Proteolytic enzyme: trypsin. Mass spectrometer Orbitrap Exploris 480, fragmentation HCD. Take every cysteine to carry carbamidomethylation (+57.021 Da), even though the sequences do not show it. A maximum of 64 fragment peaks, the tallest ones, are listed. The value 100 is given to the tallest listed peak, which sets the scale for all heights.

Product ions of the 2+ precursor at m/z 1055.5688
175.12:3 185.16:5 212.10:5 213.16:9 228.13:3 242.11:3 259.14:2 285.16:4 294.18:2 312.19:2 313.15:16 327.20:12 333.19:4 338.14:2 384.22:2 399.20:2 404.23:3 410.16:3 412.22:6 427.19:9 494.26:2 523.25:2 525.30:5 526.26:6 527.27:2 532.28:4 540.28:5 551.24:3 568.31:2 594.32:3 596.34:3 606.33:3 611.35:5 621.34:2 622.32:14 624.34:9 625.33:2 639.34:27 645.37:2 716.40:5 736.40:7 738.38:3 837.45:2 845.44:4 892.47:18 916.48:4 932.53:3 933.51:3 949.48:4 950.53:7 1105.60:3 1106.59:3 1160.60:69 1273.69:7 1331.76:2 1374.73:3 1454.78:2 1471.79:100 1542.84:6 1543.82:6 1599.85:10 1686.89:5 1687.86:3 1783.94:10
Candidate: VLNPSGAPTLPFAEALQASAR
Confidence in the match: 99%
Calculated monoisotopic mass: 2109.1219 Da
Precursor error: +0.6 ppm
Share of listed intensity explained: 82%
Bonds covered: 17 of 20
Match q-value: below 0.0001
Measured neutral mass: 2109.123 Da
Labelled peaks:
y1: 175.12
a2: 185.16
NP internal: 212.10
b2: 213.16
LN internal: 228.13
PSG internal: 242.11
PTL-H2O internal: 294.18
PTL internal: 312.19
PSGA internal: 313.15
b3: 327.20
y3: 333.19
ALQA internal: 384.22
y4: 404.23
LNPS internal: 412.22
b5-NH3: 494.26
y5: 532.28
b6: 568.31
a7: 611.35
b7-H2O: 621.34
b7-NH3: 622.32
b7: 639.34
y6: 645.37
y7: 716.40
b8: 736.40
b9: 837.45
y8: 845.44
y18^2: 892.47
y9: 916.48
b10-H2O: 932.53
b10-NH3: 933.51
y19^2: 949.48
b10: 950.53
y11: 1160.60
y12: 1273.69
y13: 1374.73
y14-NH3: 1454.78
y14: 1471.79
y15: 1542.84
y16: 1599.85
y17: 1686.89
y18: 1783.94